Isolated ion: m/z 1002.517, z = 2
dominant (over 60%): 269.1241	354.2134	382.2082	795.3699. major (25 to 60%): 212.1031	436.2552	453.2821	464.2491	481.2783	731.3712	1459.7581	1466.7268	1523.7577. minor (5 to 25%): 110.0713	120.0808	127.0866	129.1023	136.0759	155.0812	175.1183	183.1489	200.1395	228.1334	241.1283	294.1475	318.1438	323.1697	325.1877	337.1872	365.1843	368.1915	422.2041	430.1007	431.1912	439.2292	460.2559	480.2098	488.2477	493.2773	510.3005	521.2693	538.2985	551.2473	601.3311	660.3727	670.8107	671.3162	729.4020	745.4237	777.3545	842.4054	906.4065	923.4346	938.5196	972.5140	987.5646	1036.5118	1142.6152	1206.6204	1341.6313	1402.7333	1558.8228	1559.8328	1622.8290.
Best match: GPNIVGPYGILQPFADAM(+15.99)K
Confidence in the match: 99%
Other possibilities: none in contention
Modifications: oxidation on M18
Monoisotopic mass: 2003.0186 Da
Intensity explained: 78%
Bonds covered: 13 of 18
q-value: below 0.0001
Stretches of unproven order: G1-P2, P7-Y8, G9-I10, P13-F14, M18-K19
Fragment ions: 120.0808 (imm(F)); 127.0866 (a2); 129.1023 (y1-H2O); 136.0759 (imm(Y)); 155.0812 (b2); 200.1395 (int(NI-CO)); 212.1031 (int(PN)); 228.1334 (int(NI)); 241.1283 (a3); 269.1241 (b3); 294.1475 (y2); 318.1438 (int(GPY)); 325.1877 (int(PNI)); 354.2134 (a4); 365.1843 (y3); 382.2082 (b4); 431.1912 (int(PFAD)); 453.2821 (a5); 464.2491 (b5-NH3); 480.2098 (y4); 481.2783 (b5); 510.3005 (a6); 521.2693 (b6-NH3); 538.2985 (b6); 551.2473 (y5); 731.3712 (y7-CH4SO); 777.3545 (y7-H2O); 795.3699 (y7); 906.4065 (y8-NH3); 923.4346 (y8); 972.5140 (y9-CH4SO); 1036.5118 (y9); 1142.6152 (y11-CH4SO); 1206.6204 (y11); 1402.7333 (y13-CH4SO); 1459.7581 (y14-CH4SO); 1466.7268 (y13); 1523.7577 (y14); 1558.8228 (y15-CH4SO); 1559.8328 (y15-CH4SO isotope); 1622.8290 (y15)

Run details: Sample species: Mus musculus. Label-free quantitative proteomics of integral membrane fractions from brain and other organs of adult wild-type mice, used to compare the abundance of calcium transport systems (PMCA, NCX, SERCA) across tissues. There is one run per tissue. Sample conditions: genotype: wild type; material: heart; extract: integral membrane fraction (carbonate-extracted); time: adult. Enzyme used for proteolysis: trypsin.